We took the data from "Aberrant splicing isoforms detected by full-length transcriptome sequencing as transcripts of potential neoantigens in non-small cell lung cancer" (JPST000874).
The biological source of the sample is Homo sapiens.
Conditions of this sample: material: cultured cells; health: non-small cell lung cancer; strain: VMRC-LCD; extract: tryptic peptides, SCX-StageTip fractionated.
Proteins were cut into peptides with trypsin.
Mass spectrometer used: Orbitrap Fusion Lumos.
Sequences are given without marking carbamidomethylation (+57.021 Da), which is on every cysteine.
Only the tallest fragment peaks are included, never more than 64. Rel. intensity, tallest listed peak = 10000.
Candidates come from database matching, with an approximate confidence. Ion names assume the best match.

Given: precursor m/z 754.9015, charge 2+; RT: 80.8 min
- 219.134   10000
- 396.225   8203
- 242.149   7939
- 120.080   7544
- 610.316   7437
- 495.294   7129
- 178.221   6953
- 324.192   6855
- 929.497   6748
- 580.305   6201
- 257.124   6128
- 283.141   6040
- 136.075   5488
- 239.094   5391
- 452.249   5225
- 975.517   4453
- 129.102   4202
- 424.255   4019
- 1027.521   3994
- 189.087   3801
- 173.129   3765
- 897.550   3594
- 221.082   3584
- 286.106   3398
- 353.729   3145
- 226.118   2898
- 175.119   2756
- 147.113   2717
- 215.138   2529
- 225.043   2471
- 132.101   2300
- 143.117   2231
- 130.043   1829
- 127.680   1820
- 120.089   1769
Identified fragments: 132.101 = y1 | 219.134 = y2 | 929.497 = y9 | 324.192 = b3 | 452.249 = b4 | 580.305 = b5 | 975.517 = b9 | 424.255 = a4 | 283.141 = int QPG | 396.225 = int PGQL | 495.294 = int PGQLV | 610.316 = int PGQLVD
Peptide matches:
#1 [Gln->pyro-Glu]-QVLQQPGQLVDTSL (very likely, 90%)
Formula: C66H109N17O23
Theoretical neutral mass: 1507.7882 Da
Precursor error: +0.1 ppm
Bonds covered: 6 of 13
Protein match: Ankyrin repeat and SAM domain-containing protein 4B (ANKS4B, Q8N8V4)
Location: 404-417
Stretches of unproven order: Q1-L3, P6-L9, V10-T12